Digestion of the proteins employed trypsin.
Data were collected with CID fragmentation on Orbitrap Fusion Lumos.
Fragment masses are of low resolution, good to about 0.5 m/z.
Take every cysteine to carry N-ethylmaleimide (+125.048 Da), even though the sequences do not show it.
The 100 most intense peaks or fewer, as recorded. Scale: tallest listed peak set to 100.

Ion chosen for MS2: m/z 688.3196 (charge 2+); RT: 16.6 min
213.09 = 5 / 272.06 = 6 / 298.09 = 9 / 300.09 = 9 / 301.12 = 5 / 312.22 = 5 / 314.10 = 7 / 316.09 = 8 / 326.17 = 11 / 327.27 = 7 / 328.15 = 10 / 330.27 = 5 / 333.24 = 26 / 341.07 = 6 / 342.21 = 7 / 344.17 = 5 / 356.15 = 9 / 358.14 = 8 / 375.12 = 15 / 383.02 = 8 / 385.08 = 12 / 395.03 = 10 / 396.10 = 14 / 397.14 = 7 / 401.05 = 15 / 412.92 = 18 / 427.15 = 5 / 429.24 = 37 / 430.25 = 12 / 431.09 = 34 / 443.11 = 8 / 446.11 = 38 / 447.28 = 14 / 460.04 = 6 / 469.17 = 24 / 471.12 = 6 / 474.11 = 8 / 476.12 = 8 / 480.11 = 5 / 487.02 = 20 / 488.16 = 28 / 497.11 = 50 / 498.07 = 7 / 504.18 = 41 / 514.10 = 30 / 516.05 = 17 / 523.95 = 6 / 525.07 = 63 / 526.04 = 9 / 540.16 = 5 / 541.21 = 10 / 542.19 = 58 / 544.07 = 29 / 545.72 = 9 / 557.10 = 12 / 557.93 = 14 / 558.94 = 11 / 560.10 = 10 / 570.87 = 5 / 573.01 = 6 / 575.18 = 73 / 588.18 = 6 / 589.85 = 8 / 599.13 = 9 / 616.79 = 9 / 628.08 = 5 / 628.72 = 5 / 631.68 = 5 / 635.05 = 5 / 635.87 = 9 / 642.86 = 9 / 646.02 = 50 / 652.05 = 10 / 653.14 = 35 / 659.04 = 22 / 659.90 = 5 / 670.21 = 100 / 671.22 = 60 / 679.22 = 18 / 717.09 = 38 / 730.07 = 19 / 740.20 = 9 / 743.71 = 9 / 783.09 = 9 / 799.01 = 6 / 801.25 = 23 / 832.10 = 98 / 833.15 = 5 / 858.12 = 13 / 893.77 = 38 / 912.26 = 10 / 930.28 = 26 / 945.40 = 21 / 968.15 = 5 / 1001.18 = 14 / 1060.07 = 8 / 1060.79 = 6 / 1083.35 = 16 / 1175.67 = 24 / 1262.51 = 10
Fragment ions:
- b3-18, 298.09
- b3, 316.09
- y3-17, 358.14
- y3, 375.12
- b4-18, 412.92
- b4, 431.09
- y4, 446.11
- y4 iso1, 447.28
- a5, 516.05
- b5, 544.07
- y5-18, 557.10
- y5, 575.18
- y11(2+), 588.18
- y6-18, 628.08
- y12(2+), 631.68
- y6, 646.02
- b6, 659.04
- b6 iso1, 659.90
- p-18(2+), 679.22
- y7, 717.09
- b7, 730.07
- b8-18, 783.09
- b8, 801.25
- y8, 832.10
- y8 iso1, 833.15
- b9-18, 912.26
- b9, 930.28
- y9, 945.40
- b10, 1001.18
- y12, 1262.51
ID: ISDDIDAAEANNK [0.99]
Modifications: none
Theoretical neutral mass: 1374.6263 Da
Precursor mass error: -1.2 ppm
Explained intensity: 38%
Neutral mass: 1374.625 Da